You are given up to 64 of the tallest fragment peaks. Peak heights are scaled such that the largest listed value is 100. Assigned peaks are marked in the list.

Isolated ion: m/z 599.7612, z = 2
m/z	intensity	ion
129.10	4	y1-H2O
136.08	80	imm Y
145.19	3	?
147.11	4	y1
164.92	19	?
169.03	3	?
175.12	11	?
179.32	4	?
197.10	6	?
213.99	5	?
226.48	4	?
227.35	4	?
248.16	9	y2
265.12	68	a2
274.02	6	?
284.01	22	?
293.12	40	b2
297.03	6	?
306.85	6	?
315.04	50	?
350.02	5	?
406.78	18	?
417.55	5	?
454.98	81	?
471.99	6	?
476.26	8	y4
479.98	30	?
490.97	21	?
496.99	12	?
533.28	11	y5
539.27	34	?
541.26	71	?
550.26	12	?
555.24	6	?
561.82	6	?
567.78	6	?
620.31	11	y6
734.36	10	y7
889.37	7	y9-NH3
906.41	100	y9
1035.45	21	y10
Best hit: YEGDNSGPMTK (prob. 0.99)
Formula: C49H75N13O20S
Calculated monoisotopic mass: 1197.4972 Da
Precursor error: +8.9 ppm
Intensity explained: 45%
Order not shown by the fragments: G3-D4, P8-M9

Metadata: Sample species: Homo sapiens. MS2 fragmentation method: HCD.